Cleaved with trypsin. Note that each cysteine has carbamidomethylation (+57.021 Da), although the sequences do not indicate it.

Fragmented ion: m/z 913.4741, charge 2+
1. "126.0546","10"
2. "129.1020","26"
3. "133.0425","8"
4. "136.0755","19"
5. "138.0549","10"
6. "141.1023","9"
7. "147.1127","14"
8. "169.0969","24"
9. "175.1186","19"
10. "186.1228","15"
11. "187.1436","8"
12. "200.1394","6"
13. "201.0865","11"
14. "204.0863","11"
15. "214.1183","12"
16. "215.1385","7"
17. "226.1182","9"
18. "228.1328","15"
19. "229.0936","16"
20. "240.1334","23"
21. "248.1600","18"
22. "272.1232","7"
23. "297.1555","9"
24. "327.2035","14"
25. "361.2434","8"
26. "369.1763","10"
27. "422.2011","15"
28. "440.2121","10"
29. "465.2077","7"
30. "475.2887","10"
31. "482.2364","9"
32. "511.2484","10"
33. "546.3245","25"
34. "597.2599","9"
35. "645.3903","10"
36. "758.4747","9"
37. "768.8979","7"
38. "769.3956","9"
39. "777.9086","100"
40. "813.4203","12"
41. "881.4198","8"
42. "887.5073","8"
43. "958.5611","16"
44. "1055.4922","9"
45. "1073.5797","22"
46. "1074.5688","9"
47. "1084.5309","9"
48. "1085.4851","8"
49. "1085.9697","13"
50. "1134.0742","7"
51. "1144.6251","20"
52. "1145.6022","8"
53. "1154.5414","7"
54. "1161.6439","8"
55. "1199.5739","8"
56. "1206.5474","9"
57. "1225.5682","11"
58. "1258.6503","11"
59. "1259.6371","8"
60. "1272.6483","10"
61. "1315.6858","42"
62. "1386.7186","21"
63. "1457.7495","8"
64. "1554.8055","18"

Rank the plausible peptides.
EAAPAAGNADAELVANITK, 0.90

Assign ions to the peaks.
129.1020 y1-H2O
141.1023 internal-AP-CO
147.1127 y1
169.0969 internal-AP
187.1436 internal-IT-CO
200.1394 internal-NI-CO
201.0865 b2
215.1385 internal-IT
228.1328 internal-NI
240.1334 internal-AAP
248.1600 y2
272.1232 b3
297.1555 internal-PAAG
361.2434 y3
369.1763 b4
422.2011 b5-H2O
440.2121 b5
475.2887 y4
482.2364 internal-PAAGNA
511.2484 b6
546.3245 y5
645.3903 y6
758.4747 y7
768.8979 y16-H2O 2+
769.3956 y16-NH3 2+
777.9086 y16 2+
813.4203 y17 2+
887.5073 y8
958.5611 y9
1073.5797 y10
1144.6251 y11
1258.6503 y12
1315.6858 y13
1386.7186 y14
1457.7495 y15
1554.8055 y16

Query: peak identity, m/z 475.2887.
It is y4 at m/z 475.2887: the last 4 residues (NITK), charge 1+.

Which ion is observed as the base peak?
m/z 777.9086 is labelled y16 2+, which refers to the last 16 residues (PAAGNADAELVANITK), charge 2+.